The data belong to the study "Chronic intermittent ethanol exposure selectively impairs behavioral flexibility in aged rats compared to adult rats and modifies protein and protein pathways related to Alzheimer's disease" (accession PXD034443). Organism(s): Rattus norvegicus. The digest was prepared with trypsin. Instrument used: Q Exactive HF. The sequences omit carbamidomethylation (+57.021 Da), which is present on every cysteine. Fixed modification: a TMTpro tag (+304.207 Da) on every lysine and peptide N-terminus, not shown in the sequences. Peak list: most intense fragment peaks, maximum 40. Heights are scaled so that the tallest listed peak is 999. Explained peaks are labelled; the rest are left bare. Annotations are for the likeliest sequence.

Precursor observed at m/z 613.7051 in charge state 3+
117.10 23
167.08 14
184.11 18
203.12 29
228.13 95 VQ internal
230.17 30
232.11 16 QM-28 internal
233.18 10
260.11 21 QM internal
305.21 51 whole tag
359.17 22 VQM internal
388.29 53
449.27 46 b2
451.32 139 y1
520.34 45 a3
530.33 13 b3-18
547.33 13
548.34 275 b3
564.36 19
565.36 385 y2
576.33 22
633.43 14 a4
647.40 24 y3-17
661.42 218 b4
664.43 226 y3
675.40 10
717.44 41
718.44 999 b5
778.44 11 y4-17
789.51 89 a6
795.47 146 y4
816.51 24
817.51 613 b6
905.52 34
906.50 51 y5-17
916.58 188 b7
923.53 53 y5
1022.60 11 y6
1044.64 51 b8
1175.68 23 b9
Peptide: GSVIGVVQMVNK - 99%
PTMs: only the fixed ones
Molecular formula: C69[13C]14H145N17[15N]4O22S
Explained intensity: 92%
Source protein: cAMP and cAMP-inhibited cGMP 3',5'-cyclic phosphodiesterase 10A (Pde10a, Q9QYJ6)
Residues: 386-397
Organism: Rattus norvegicus